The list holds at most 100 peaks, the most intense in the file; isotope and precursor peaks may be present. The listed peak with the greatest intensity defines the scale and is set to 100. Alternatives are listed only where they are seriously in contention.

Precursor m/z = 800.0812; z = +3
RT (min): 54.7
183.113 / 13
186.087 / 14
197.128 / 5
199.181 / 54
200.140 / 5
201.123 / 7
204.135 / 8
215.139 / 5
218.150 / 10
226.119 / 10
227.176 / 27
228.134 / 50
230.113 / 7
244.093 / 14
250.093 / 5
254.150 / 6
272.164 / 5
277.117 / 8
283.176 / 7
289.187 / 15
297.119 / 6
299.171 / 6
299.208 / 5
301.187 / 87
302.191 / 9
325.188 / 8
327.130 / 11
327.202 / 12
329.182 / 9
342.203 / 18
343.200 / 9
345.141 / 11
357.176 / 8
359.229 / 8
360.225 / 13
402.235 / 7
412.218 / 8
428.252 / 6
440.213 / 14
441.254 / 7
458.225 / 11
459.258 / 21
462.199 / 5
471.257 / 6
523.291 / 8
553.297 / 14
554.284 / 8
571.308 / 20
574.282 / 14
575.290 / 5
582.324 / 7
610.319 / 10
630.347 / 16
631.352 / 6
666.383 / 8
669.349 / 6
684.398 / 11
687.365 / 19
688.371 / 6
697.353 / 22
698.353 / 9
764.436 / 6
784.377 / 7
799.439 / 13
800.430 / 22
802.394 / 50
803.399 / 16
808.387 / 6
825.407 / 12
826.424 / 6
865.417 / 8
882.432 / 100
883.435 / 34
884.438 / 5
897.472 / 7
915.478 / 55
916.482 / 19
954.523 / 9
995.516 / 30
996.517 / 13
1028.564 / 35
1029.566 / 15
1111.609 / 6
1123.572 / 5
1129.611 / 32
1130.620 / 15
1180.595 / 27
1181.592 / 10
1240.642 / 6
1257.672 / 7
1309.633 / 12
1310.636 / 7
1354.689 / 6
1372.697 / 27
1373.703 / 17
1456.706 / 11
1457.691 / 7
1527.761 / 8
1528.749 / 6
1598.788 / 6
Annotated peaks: y2 +AK 218.150, y3 +A 289.187, y4 +A 360.225, y5 +Y 523.291, y6 +S 610.319, y7 +S 697.353, y8 +Q 825.407, y9 +G 882.432, y10 +I 995.516, y11 +Q 1123.572, y12 +G 1180.595, y13 +E 1309.633, y14 +F 1456.706, y15 +A 1527.761, y16 +A 1598.788, b3 +GAV 228.134, b4 +V 327.202, b5 +T 428.252, b8 +TAS 687.365, y2-NH3 201.123, y3-NH3 272.164, y4-NH3 343.200, y8-NH3 808.387, b7-H2O 582.324, b8-H2O 669.349, a3 200.140, a4 299.208, internal GQI 299.171, internal FEGQ 462.199, b8 iso1 688.371, y7 iso1 698.353, y9 iso1 883.435, y9 iso2 884.438, y10 iso1 996.517, y12 iso1 1181.592, y13 iso1 1310.636
Putative peptide: GAVVTTASIAAFEGQIGQSSYAAAK
ID confidence: confident
PTMs: none
Calculated monoisotopic mass: 2397.2176 Da
Matched intensity: 36%
Bonds covered: 19 of 24
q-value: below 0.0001
Taxon: Frankia alni
Observed mass: 2397.222 Da
Probable co-eluting peptide: LLDQTLIDLDGTPGK (2+, m/z 799.94): y2 204.135, b2 227.176, y3 301.187, b3 342.203, y4 402.235, y5 459.258, b5 571.308, y6 574.282, b6 684.398, y8 802.394, y9 915.478, y10 1028.564, y11 1129.611, y12 1257.672, y13 1372.697

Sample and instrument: The analysed material came from Frankia alni ACN14a. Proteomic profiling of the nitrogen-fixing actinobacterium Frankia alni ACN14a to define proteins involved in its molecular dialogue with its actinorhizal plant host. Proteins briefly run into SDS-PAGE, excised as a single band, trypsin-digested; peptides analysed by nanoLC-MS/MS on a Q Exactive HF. Sample details: strain: ACN14a. The digest was prepared with trypsin.